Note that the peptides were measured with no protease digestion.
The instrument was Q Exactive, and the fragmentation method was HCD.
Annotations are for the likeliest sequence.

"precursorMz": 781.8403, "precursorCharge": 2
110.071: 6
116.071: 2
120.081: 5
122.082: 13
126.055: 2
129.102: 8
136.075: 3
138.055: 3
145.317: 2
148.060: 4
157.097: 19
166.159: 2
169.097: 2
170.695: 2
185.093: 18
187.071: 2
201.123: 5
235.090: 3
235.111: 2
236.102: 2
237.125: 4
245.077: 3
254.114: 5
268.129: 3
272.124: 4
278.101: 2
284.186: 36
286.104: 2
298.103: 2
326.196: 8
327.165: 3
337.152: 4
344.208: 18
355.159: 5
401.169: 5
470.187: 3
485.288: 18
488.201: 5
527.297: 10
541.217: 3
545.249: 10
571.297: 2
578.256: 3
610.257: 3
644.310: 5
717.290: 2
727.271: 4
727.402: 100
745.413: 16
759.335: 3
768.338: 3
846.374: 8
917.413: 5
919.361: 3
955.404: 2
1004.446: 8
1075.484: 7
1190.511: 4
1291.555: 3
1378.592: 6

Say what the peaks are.
237.125 = y2 | 545.249 = y5 | 644.310 = y6 | 759.335 = y7 | 846.374 = y8 | 917.413 = y9 | 1004.446 = y10 | 1075.484 = y11 | 1190.511 = y12 | 1291.555 = y13 | 1378.592 = y14 | 185.093 = b2 | 272.124 = b3 | 488.201 = b5 | 919.361 = b10 | 578.256 = b12^2 | 254.114 = b3-H2O | 355.159 = b4-H2O | 470.187 = b5-H2O | 157.097 = a2 | 401.169 = int. PSTD | 110.071 = immonium H | 120.081 = immonium F

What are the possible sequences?
SPSTDASASDVHGNFA (prob. 0.99)

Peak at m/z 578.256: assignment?
For m/z 578.256, the assignment is b12^2: the first 12 residues (SPSTDASASDVH), charge 2+.

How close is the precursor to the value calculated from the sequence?
theoretical_mz=781.8395; error=+1.0 ppm.

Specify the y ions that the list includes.
y2, y5, y6, y7, y8, y9, y10, y11, y12, y13 and y14.